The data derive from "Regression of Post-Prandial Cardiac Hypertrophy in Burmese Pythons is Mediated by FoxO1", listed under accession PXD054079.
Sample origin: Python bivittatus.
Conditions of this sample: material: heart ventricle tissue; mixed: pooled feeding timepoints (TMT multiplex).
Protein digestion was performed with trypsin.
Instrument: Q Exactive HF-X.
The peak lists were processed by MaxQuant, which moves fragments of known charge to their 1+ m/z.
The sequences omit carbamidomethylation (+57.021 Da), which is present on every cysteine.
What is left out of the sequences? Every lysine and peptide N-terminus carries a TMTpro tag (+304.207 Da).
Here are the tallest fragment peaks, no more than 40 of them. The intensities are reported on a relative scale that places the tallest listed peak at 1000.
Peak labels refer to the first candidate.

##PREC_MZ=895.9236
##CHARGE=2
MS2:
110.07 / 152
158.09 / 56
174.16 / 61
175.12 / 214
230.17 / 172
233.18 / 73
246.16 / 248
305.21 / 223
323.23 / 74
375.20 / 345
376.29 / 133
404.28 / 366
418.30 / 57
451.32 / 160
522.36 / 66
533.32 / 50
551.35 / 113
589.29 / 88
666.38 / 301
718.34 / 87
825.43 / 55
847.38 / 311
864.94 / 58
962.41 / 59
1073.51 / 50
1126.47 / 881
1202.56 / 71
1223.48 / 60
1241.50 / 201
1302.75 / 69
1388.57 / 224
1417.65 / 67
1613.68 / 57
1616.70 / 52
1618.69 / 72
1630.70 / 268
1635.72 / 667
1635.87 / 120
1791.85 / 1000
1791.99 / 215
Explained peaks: 175.12: y1, 246.16: y2, 375.20: y3, 589.29: y5, 718.34: y6, 847.38: y7, 962.41: y8, 404.28: b1, 551.35: b2, 666.38: b3, 1073.51: b6, 1202.56: b7, 158.09: y1-NH3, 1223.48: y10-NH3, 376.29: a1, 305.21: cleaved tag
Best candidate: VFN(deam)YDEEVDEAR 99%
Theoretical neutral mass: 1789.8331 Da | Precursor error: -0.3 ppm | Share of listed intensity explained: 36% | Bond coverage: 10 of 11 | Protein: Titin (TTN, A0A9F5I8Y1) | Protein positions: 30515-30526